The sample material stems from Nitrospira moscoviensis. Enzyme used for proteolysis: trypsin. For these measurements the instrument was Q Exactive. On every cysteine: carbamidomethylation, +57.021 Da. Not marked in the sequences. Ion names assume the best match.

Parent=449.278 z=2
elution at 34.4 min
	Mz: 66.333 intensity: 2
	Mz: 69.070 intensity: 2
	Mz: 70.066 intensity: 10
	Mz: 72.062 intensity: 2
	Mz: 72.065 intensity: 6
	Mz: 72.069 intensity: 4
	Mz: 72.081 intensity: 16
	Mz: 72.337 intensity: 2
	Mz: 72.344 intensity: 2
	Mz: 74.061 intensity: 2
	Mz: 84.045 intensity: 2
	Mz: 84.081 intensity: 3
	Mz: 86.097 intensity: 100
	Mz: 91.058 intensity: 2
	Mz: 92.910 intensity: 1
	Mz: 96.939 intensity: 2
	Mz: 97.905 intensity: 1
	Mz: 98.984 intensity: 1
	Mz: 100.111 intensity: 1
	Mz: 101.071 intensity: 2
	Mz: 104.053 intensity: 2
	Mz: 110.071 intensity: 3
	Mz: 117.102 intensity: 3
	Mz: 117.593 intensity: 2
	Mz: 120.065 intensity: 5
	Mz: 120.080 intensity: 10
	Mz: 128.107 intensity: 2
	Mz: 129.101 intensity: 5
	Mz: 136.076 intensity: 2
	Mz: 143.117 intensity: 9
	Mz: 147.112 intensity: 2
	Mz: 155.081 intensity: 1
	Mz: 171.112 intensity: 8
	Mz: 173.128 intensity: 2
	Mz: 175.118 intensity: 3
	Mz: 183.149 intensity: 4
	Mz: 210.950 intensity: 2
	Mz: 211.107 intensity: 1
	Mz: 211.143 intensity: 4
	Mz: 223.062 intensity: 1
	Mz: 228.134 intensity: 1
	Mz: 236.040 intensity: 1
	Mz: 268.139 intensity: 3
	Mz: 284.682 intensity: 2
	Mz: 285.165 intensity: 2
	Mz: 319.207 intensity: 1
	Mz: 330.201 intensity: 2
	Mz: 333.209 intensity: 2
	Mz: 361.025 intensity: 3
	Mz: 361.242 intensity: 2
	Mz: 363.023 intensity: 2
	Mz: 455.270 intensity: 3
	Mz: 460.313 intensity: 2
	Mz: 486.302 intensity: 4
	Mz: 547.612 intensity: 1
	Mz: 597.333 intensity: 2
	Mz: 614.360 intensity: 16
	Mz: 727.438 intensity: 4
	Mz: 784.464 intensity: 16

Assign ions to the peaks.
y1 = 120.065 | y3 = 330.201 | y4 = 486.302 | y5 = 614.360 | y6 = 727.438 | y7 = 784.464 | b2 = 171.112 | b5++ = 284.682 | b6++ = 333.209 | y5-NH3 = 597.333 | a2 = 143.117 | internal PL-CO = 183.149 | internal PL = 211.143 | internal QR = 285.165 | internal GIQR = 455.270 | P immonium = 70.066 | T immonium = 74.061 | Q-NH3 immonium = 84.045 | L/I immonium = 86.097 | Q immonium = 101.071

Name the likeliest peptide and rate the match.
LGIQRPLT (prob. 0.99)

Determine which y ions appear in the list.
y1, y3, y4, y5, y6 and y7.